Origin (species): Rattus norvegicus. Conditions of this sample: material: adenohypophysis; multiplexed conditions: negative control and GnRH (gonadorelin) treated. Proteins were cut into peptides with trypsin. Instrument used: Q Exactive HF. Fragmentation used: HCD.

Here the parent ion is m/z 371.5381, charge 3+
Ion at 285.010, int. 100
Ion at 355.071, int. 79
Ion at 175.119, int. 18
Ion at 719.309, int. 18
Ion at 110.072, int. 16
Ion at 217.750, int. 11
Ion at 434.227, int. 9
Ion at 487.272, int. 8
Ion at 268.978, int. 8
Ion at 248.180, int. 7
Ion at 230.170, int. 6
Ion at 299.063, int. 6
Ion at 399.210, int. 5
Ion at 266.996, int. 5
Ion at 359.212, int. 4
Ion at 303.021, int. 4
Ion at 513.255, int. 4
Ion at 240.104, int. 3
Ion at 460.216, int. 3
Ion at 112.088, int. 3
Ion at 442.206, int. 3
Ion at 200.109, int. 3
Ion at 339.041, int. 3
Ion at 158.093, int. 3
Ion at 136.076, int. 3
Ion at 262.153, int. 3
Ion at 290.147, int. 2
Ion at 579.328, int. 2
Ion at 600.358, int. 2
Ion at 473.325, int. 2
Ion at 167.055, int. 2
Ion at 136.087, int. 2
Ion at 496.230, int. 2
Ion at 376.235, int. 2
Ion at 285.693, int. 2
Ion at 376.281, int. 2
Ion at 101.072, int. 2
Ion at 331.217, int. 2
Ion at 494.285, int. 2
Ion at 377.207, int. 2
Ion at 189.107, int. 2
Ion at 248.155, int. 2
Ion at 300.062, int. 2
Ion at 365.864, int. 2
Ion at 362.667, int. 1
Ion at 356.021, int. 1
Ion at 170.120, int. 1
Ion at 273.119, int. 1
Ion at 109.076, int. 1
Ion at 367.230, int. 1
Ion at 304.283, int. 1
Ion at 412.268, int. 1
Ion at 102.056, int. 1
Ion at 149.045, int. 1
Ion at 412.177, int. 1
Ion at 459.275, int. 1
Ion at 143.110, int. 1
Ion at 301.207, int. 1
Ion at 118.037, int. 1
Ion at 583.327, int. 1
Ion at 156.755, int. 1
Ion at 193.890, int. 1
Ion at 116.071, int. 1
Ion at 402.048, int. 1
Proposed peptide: [TMT6plex]-EQLNHSR, 99%
Mods: a TMT 6/10/11-plex tag on the N-terminus
Calculated mass: 1111.5937 Da
Mass error: -1.1 ppm
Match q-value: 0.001
From protein: Mitochondrial potassium channel (Ccdc51, Q5PPN7)
Protein positions: 304-310
Organism: Rattus norvegicus
Neutral mass: 1111.592 Da
Residues whose order the peaks leave open: none
Peaks accounted for: immonium Q at 101.072, immonium E at 102.056, immonium H at 110.072, immonium R-NH3 at 112.088, y1-NH3 at 158.093, y1 at 175.119, y3++ at 200.109, whole tag at 230.170, y2 at 262.153, a1 at 331.217, b1 at 359.212, precursor-NH3+++ at 365.864, y3 at 399.210, a2 at 459.275, b2 at 487.272, y4-NH3 at 496.230, y4 at 513.255, b3-NH3 at 583.327, b3 at 600.358